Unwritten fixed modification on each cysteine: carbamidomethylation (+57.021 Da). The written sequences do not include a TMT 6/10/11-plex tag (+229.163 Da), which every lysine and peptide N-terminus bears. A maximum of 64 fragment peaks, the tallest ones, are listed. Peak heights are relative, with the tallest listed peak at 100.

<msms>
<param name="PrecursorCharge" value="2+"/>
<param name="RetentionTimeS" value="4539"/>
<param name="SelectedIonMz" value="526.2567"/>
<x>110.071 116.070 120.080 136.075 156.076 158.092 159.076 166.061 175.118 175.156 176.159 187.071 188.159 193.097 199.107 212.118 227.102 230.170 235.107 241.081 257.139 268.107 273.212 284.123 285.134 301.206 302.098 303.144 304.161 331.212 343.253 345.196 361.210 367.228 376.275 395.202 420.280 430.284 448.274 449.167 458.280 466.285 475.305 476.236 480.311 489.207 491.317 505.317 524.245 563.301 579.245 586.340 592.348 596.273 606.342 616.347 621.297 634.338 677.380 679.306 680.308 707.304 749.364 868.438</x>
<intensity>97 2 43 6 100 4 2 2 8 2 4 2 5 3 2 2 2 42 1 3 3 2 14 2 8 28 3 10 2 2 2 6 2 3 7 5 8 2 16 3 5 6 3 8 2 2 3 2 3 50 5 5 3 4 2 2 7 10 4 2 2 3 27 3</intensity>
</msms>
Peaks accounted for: 156.076 y1, 303.144 y2, 489.207 y4, 301.206 b1, 448.274 b2, 563.301 b3, 634.338 b4, 749.364 b5, 285.134 y2-H2O, 273.212 a1, 420.280 a2, 606.342 a4, 159.076 int(N[Deamidated]A-CO), 187.071 int(N[Deamidated]A), 302.098 int(N[Deamidated]AD), 449.167 int(FN[Deamidated]AD), 110.071 imm H, 120.080 imm F, 230.170 tag ion
Rank 1: AFN[Deamidated]ADFH, probability 98%
Modified residues: deamidation on N3 | Theoretical neutral mass: 1050.4974 Da | Precursor error: +1.4 ppm | Share of listed intensity explained: 75% | Bond coverage: 6 of 6 | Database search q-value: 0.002 | From protein: Isovaleryl-CoA dehydrogenase, mitochondrial (IVD, P26440) | Position in protein: 420-426 | Measured neutral mass: 1050.499 Da

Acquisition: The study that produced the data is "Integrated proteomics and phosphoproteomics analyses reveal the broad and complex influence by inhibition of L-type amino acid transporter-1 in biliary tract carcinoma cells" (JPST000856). Organism: Homo sapiens. The peptides come from proteins digested with trypsin. Data were collected on Q Exactive.